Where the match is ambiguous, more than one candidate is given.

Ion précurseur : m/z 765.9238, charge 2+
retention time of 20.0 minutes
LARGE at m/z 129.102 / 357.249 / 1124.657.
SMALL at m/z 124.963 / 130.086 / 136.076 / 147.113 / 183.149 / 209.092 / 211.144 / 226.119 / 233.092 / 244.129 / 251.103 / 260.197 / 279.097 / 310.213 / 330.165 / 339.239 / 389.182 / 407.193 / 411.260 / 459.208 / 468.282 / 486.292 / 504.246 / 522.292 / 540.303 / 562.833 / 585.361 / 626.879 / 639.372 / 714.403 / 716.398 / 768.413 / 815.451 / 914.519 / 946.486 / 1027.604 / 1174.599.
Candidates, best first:
1) YDKPIVTEVEPLK | 99%
Calculated monoisotopic mass: 1529.8341 Da | Precursor error: -0.7 ppm | Cleavages seen: 11 of 12 | Protein: Peptide methionine sulfoxide reductase MsrA (msrA, A0A1H2ZCP2) | Organism: Tepidimicrobium xylanilyticum | Order taken from the database: Y1-D2
Marked peaks:
- 129.10: y1-H2O
- 130.09: y1-NH3
- 136.08: immonium Y
- 147.11: y1
- 183.15: internal-PI-CO
- 211.14: internal-PI
- 244.13: internal-DK
- 251.10: a2
- 260.20: y2
- 279.10: b2
- 310.21: internal-PIV
- 330.17: internal-VTE
- 339.24: y3-H2O
- 357.25: y3
- 389.18: b3-H2O
- 407.19: b3
- 411.26: internal-PIVT
- 459.21: internal-TEVE
- 468.28: y4-H2O
- 486.29: y4
- 504.25: b4
- 540.30: internal-PIVTE
- 562.83: y10 2+
- 585.36: y5
- 626.88: y11 2+
- 639.37: internal-PIVTEV
- 714.40: y6
- 716.40: b6
- 815.45: y7
- 914.52: y8
- 946.49: b8
- 1027.60: y9
- 1124.66: y10
- 1174.60: b10

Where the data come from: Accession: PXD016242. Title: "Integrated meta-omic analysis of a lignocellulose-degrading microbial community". Sample conditions: organism: SEM1b microbial consortium (Ruminiclostridium thermocellum, Coprothermobacter proteolyticus, Methanothermobacter thermautotrophicus and others); material: cells from culture; medium: spruce cellulose medium; time: 13 h. Digestion of the proteins employed trypsin. Note that the data were acquired on Q Exactive with HCD fragmentation.